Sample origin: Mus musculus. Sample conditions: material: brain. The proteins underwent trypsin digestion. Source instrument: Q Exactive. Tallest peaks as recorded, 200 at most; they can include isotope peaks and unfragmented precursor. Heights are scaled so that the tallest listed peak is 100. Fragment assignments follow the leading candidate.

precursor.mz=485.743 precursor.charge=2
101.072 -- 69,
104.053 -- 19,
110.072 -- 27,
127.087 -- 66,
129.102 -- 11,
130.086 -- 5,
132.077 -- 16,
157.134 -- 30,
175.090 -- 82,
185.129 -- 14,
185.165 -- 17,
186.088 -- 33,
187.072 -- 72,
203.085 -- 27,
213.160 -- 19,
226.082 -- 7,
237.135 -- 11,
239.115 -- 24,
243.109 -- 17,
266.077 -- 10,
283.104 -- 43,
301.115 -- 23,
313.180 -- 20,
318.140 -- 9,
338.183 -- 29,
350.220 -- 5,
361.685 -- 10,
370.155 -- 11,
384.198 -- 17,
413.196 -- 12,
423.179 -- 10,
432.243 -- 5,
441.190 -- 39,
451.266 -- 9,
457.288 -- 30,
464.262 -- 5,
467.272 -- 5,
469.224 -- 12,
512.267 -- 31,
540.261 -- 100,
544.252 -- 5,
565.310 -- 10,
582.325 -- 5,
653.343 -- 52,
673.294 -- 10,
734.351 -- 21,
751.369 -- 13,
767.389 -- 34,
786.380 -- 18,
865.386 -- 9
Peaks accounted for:
318.140 y3 +NQG
203.085 b2 +AM
441.190 b4 +TH
540.261 b5 +V
653.343 b6 +I
767.389 b7 +N
384.198 b7++
186.088 y2-H2O
187.072 y2-NH3
301.115 y3-NH3
751.369 y7-NH3
423.179 b4-H2O
175.090 a2
413.196 a4
512.267 a5
185.165 int. VI-CO
213.160 int. VI
237.135 int. HV
239.115 int. TH
243.109 int. NQ
338.183 int. THV
350.220 int. HVI
370.155 int. MTH
451.266 int. THVI
464.262 int. HVIN
469.224 int. MTHV
101.072 imm Q
104.053 imm M
110.072 imm H
Ranking:
  AMTHVINQG | near certain, 98%
Modifications: none
Formula: C40H67N13O13S
Calculated monoisotopic mass: 969.4702 Da
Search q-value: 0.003
Precursor neutral mass: 969.471 Da
Order not fixed by the main ion series: A1-M2, T3-H4, Q8-G9